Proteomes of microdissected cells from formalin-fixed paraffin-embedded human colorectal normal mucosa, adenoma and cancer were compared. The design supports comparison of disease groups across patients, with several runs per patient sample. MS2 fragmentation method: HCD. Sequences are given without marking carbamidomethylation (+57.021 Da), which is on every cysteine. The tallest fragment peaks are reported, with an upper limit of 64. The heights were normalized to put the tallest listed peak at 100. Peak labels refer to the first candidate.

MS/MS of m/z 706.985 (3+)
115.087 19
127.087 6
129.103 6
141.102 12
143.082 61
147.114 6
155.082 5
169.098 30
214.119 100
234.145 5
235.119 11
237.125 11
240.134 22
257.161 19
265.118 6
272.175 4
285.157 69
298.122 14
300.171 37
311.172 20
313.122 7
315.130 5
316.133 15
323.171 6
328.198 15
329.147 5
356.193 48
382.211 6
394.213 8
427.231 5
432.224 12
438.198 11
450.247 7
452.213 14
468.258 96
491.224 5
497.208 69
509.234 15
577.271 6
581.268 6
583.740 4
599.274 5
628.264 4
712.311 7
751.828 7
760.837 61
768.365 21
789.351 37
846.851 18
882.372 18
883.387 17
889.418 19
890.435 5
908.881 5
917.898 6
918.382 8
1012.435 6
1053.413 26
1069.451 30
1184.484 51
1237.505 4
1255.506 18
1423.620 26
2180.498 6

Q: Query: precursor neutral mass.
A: Taking the proton mass 1.00728 off the m/z and then multiplying by 3 gives 2117.933 Da.

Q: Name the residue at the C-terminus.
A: Lysine, written K.

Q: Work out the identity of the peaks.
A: y1 at 147.11 | y2 at 234.15 | y4 at 468.26 | y7 at 768.37 | y8 at 883.39 | y9 at 1012.44 | y10 at 1069.45 | y11 at 1184.48 | y12++ at 628.26 | y14 at 1423.62 | y14++ at 712.31 | y15++ at 760.84 | y16++ at 789.35 | y17++ at 846.85 | y18++ at 882.37 | y19++ at 917.90 | b2 at 143.08 | b3 at 214.12 | b4 at 285.16 | b5 at 356.19 | b6 at 427.23 | b8 at 599.27 | y1-H2O at 129.10 | y4-H2O at 450.25 | y11-H2O++ at 583.74 | y12-H2O at 1237.51 | y15-H2O++ at 751.83 | y19-H2O++ at 908.88 | b8-H2O at 581.27 | a2 at 115.09 | a4 at 257.16 | a5 at 328.20 | internal GP-CO at 127.09 | internal PA-CO at 141.10 | internal GP at 155.08 | internal PA at 169.10 | internal PH at 235.12 | internal PAA at 240.13 | internal AADG at 315.13 | internal GPPA at 323.17 | internal AAAD at 329.15 | internal PPAAD at 452.21 | internal PPAADG at 509.23

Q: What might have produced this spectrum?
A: AAAAAADGPPAADGEDGQDPHSK - secure

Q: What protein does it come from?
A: Thioredoxin domain-containing protein 5 (TXNDC5, Q8NBS9), residues 41 to 63.

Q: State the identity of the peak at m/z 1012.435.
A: What appears at m/z 1012.435 is y9, namely the last 9 residues (EDGQDPHSK), charge 1+.

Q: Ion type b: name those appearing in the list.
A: b2, b3, b4, b5, b6 and b8.